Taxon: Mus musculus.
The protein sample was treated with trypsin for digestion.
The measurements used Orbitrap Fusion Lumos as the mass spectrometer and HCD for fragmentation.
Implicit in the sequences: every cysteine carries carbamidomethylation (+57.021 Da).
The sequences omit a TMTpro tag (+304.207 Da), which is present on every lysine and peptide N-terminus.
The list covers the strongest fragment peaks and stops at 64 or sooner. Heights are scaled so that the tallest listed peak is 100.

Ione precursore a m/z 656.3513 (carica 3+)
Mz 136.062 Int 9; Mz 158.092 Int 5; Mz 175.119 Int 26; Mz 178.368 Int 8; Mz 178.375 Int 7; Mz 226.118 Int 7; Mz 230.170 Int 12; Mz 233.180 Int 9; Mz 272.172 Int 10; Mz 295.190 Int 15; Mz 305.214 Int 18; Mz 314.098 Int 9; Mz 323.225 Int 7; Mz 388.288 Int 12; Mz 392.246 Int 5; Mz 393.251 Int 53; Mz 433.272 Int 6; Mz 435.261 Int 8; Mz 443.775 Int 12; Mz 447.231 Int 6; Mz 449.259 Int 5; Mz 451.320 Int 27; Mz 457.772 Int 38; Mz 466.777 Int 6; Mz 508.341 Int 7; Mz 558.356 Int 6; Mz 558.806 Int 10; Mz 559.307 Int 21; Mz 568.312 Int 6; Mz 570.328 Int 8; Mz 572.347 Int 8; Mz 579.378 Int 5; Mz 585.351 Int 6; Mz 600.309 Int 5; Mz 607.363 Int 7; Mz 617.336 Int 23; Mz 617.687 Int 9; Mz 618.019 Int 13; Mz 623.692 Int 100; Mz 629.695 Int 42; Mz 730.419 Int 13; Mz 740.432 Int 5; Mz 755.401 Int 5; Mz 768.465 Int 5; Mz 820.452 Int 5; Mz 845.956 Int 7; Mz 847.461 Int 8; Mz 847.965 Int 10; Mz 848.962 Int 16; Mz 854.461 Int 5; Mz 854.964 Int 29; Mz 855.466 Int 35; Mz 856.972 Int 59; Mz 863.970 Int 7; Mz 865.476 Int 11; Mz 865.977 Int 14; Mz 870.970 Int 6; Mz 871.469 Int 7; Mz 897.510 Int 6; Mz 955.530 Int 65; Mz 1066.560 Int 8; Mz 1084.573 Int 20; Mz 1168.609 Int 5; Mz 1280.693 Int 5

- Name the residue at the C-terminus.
  Arginine, i.e. R.

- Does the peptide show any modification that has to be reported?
  Yes, specifically phosphorylation on T4.

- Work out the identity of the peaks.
  y1+ +R at 175.119; y4+ +GSQ at 447.231; y6+ +GL at 617.336; y7+ +L at 730.419; y9+ +PQ at 955.530; y10+ +E at 1084.573; b1+ +Q at 433.272; b2++ +R at 295.190; y1-NH3+ at 158.092; y6-NH3+ at 600.309; y10-H2O+ at 1066.560; y12-H3PO4+ at 1280.693; b2-NH3+ at 572.347; b4-H3PO4++ at 393.251; b5-H3PO4++ at 457.772; b7-H3PO4++ at 570.328; b11-H3PO4++ at 740.432; parent-H3PO4+++ at 623.692; internal PQ at 226.118; intact tag at 305.214

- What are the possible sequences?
  QRLT[Phospho]EPQLGLGSQR 99%

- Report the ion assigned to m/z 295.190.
  m/z: 295.190 | Ion: b2++ | Description: the first 2 residues (QR), charge 2+